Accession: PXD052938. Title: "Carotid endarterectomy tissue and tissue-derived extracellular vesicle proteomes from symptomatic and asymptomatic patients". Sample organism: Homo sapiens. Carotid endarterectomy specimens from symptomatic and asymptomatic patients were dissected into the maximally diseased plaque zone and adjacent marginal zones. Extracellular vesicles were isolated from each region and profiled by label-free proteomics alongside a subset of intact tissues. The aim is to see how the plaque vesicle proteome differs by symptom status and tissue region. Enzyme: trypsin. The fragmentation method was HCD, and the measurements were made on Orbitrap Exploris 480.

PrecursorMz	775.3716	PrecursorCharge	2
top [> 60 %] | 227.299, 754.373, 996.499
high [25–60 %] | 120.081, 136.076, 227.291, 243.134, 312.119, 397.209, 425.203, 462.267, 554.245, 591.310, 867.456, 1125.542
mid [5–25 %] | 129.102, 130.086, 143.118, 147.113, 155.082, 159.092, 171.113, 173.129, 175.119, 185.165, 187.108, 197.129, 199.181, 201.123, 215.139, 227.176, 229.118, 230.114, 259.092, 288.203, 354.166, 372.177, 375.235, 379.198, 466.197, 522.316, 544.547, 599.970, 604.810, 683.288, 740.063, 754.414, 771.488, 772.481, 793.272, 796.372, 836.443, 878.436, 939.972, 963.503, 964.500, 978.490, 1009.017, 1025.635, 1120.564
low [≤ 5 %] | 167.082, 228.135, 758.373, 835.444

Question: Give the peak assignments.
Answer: 175.119 (y_1 +R); 288.203 (y_2 +I); 375.235 (y_3 +S); 462.267 (y_4 +S); 591.310 (y_5 +E); 754.373 (y_6 +Y); 867.456 (y_7 +I); 996.499 (y_8 +E); 1125.542 (y_9 +E); 312.119 (b_3 +[Gln->pyro-Glu]-QAE); 425.203 (b_4 +L); 554.245 (b_5 +E); 683.288 (b_6 +E); 796.372 (b_7 +I); 978.490 (y_8-18); 155.082 (a_2); 397.209 (a_4); 173.129 (int(SI-28)); 201.123 (int(SI)); 215.139 (int(EL-28)); 243.134 (int(EL)); 259.092 (int(EE)); 354.166 (int(ELE-18)); 372.177 (int(ELE)); 136.076 (imm(Y))

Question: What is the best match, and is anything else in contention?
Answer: [Gln->pyro-Glu]-QAELEEIYESSIR
Chance of being right: 0.99

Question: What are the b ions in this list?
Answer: b3, b4, b5, b6 and b7.